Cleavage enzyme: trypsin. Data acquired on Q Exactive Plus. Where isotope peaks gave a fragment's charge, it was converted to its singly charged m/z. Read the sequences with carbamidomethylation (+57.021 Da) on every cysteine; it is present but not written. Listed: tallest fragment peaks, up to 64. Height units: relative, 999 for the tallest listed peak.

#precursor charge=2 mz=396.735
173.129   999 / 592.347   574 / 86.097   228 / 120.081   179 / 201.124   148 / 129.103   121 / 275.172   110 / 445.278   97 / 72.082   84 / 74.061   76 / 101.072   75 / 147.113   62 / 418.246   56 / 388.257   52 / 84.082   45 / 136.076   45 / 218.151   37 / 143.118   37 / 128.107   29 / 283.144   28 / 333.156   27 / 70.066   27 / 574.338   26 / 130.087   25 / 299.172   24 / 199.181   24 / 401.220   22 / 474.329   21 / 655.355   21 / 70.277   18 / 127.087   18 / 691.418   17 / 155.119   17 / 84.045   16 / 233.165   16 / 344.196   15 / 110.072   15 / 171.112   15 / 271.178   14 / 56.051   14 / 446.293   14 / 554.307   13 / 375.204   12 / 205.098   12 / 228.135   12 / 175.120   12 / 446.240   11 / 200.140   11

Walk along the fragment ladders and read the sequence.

Neutral precursor mass: 791.455 Da, from m/z 396.735 at charge 2+.

y series, C-terminal end first, starting from the mass of water plus a proton (19.018):
y1 147.113: +128.095 = K
y2 218.151: +71.038 = A
y3 275.172: +57.021 = G
y4 388.257: +113.085 = L/I
y5 445.278: +57.021 = G
y6 592.347: +147.069 = F
y7 691.418: +99.071 = V
Intact peptide (MH+) less the final y ion: 101.04 = T

Answer: the peptide is TVFGLGAK, with calculated mass 791.454 Da. Note that the steps do not separate L from I.

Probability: 99%
Fragment ions:
  72.082 Imm-V
  74.061 a1
  84.082 Imm-K-NH3
  86.097 Imm-L/I
  120.081 Imm-F
  129.103 y1-H2O
  130.087 y1-NH3
  143.118 internal GL-CO
  147.113 y1
  171.112 internal GL
  173.129 a2
  200.140 y2-H2O
  201.124 b2
  205.098 internal FG
  218.151 y2
  228.135 internal GLG
  275.172 y3
  299.172 internal GLGA
  375.204 internal FGLG
  388.257 y4
  445.278 y5
  592.347 y6
  691.418 y7